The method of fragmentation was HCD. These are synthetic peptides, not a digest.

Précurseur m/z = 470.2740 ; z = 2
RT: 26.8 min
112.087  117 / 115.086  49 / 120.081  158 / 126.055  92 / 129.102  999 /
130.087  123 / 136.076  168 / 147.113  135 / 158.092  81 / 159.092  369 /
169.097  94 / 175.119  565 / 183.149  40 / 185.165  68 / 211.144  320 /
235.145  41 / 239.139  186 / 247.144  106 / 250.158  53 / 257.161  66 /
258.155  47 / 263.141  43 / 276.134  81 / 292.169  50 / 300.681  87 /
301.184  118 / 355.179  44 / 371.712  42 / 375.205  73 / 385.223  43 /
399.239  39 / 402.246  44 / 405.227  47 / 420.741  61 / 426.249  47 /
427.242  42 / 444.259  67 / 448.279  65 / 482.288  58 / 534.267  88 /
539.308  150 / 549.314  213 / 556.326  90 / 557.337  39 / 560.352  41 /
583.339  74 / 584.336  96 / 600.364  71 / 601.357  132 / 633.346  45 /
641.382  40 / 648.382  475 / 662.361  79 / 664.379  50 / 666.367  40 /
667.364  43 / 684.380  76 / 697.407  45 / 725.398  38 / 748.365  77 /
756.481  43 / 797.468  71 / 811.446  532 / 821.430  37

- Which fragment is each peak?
  * 175.119 = y1
* 402.246 = y3
* 549.314 = y4
* 648.382 = y5
* 811.446 = y6
* 292.169 = b2
* 666.367 = b5
* 158.092 = y1-NH3
* 257.161 = y2-NH3
* 385.223 = y3-NH3
* 375.205 = VFQ internal
* 112.087 = imm R-NH3
* 120.081 = imm F
* 136.076 = imm Y

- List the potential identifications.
    KYVFQVR [near certain, 99%]

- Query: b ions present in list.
  b2 and b5.